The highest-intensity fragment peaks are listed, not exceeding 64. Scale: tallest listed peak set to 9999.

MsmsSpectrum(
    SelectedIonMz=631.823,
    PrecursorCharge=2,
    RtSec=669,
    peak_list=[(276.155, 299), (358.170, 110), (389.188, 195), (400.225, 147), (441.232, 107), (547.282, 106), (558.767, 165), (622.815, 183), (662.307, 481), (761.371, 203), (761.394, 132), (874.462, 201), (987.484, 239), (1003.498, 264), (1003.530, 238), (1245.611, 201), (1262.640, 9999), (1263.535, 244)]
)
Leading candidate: MKEIVDRDEK
Estimated probability: 99%
Competing matches: none
Chemical formula: C52H91N15O19S; Monoisotopic mass: 1261.6336 Da; Intensity explained: 91%; Bond coverage: 7 of 9; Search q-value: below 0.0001; Protein: Threonine--tRNA ligase (thrS, B8GZS7); Position in protein: 129-138; Organism: Caulobacter vibrioides; Neutral mass: 1261.631 Da; Residues the ladder does not order: M1-K2, R7-D8
Identified fragments:
m/z 276.155: y2
m/z 389.188: b3
m/z 547.282: y4
m/z 558.767: b9(2+)
m/z 622.815: prec-H2O(2+)
m/z 662.307: y5
m/z 761.371: y6
m/z 874.462: y7
m/z 987.484: b8
m/z 1003.498: y8
m/z 1262.640: prec

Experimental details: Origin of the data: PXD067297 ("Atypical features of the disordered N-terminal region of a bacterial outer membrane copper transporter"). The sample analysed here came from Caulobacter vibrioides NA1000. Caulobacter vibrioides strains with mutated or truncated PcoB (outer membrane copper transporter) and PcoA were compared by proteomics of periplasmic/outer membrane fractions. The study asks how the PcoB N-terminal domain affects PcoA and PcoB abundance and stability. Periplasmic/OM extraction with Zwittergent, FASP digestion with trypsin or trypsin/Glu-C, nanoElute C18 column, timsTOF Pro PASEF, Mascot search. The sample: strain: NA1000; medium: PYE. For digestion, trypsin was used. Measurements were performed with timsTOF Pro as the instrument.